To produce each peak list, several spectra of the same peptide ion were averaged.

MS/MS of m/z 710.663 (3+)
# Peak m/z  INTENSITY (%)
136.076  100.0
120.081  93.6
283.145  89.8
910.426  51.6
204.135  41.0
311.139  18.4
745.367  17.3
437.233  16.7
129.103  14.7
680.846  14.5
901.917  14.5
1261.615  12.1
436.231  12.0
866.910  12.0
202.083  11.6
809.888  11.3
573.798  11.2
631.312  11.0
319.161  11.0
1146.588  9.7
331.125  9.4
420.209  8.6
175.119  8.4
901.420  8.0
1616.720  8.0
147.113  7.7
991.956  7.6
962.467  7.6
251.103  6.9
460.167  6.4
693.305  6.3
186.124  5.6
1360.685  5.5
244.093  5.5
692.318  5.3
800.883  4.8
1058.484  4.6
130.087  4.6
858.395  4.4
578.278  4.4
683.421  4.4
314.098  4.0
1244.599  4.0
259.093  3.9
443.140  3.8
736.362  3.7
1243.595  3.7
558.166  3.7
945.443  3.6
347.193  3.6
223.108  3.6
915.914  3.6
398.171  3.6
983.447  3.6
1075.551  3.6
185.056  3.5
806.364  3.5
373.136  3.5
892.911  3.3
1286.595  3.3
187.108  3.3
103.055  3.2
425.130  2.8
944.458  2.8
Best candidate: FYSNEEVDAIRNNGTTDGK [99%]
Mods: none
Chemical formula: C89H136N26O35
Monoisotopic mass: 2128.9661 Da
Explained intensity: 87%
Order not fixed by the main ion series: G14-T15
Labelled peaks:
mz,ion
120.08,imm. F
129.10,y1-H2O
130.09,y1-NH3
136.08,imm. Y
147.11,y1
186.12,y2-H2O
187.11,y2-NH3
202.08,internal SN
204.14,y2
223.11,internal YS-CO
244.09,internal NE
251.10,internal YS
259.09,internal EE
283.15,a2
311.14,b2
319.16,y3
331.13,internal SNE
373.14,internal NEE
398.17,b3
420.21,y4
460.17,internal SNEE
573.80,y11^2
578.28,y6
631.31,y12^2
680.85,y13^2
692.32,y7
736.36,y14-H2O^2
745.37,y14^2
800.88,y15-H2O^2
806.36,y8
809.89,y15^2
858.40,y16-NH3^2
866.91,y16^2
901.42,y17-H2O^2
901.92,y17-NH3^2
910.43,y17^2
944.46,y9-H2O
945.44,y9-NH3
962.47,y9
991.96,y18^2
1075.55,y10
1146.59,y11
1243.60,y12-H2O
1244.60,y12-NH3
1261.62,y12
1360.69,y13

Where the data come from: In terms of species, the sample is from Escherichia coli. Fragmentation was carried out by HCD.